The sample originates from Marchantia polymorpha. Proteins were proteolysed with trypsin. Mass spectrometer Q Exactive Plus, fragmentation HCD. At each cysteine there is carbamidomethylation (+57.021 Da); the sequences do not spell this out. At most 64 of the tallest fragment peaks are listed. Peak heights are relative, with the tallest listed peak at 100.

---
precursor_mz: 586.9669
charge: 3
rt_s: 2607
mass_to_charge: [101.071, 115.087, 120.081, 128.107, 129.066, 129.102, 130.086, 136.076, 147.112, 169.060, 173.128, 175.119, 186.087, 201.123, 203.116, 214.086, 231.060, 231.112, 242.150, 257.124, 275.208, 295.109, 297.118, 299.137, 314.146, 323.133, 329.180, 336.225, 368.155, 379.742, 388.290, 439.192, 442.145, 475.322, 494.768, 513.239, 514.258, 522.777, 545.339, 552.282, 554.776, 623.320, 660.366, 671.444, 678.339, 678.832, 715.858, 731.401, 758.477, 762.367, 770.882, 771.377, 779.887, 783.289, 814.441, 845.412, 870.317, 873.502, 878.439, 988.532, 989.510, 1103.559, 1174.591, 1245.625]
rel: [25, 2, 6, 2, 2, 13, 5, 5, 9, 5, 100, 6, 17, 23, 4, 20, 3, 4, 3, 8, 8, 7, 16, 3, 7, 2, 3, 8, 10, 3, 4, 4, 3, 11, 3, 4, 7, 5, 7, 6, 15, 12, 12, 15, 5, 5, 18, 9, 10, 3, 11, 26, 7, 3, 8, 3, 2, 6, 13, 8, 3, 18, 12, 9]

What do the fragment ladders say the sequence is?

For precursor m/z 586.9669 and charge 3+: neutral mass 1757.879 Da.

y series, reading in from the C-terminus, initial value water plus a proton (19.018):
y1 147.112: +128.094 = K
y2 275.208: +128.096 = K
y3 388.290: +113.082 = L/I
y4 475.322: +87.032 = S
y6 671.444: +196.122 = a gap consistent with P + V
y7 758.477: +87.033 = S
y8 873.502: +115.025 = D
y9 988.532: +115.030 = D
y10 1103.559: +115.027 = D
y11 1174.591: +71.032 = A
y12 1245.625: +71.034 = A
Subtract the last y ion from the whole peptide (MH+): 513.26 = a gap that this step does not resolve

The b series goes from the N-terminus, and its starting value is a proton (1.007):
b2 201.123: +200.116 = a gap consistent with L/I + S, or T + V
b3 329.180: +128.057 = Q
b5 514.258: +185.078 = a gap consistent with A + N, or G + Q

Result: [200.116 Da]Q[185.078 Da]AADDDS[196.122 Da]SLKK, incomplete where a mass is shown. Mass does not tell L from I, so L stands for either.

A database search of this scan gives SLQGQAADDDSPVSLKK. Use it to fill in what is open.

200.116 Da is SL, whose residues add up to 200.116.
185.078 Da is GQ, whose residues add up to 185.080.
196.122 Da is PV, whose residues add up to 196.121.
Its calculated mass is 1757.880 Da, and the precursor gives 1757.879.

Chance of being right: 0.99
Interpreted peaks:
- y1, 147.11
- y2, 275.21
- y3, 388.29
- y4, 475.32
- y6, 671.44
- y6(2+), 336.23
- y7, 758.48
- y7(2+), 379.74
- y8, 873.50
- y9, 988.53
- y9(2+), 494.77
- y10, 1103.56
- y10(2+), 552.28
- y11, 1174.59
- y12, 1245.63
- y12(2+), 623.32
- y14(2+), 715.86
- y15(2+), 779.89
- b2, 201.12
- b3, 329.18
- b5, 514.26
- y1-H2O, 129.10
- y1-NH3, 130.09
- y13-H2O(2+), 678.34
- y13-NH3(2+), 678.83
- y15-H2O(2+), 770.88
- a2, 173.13
- int(QG), 186.09
- int(DD), 231.06
- int(LQ), 242.15
- int(GQA), 257.12
- int(QGQ), 314.15
- Q immonium, 101.07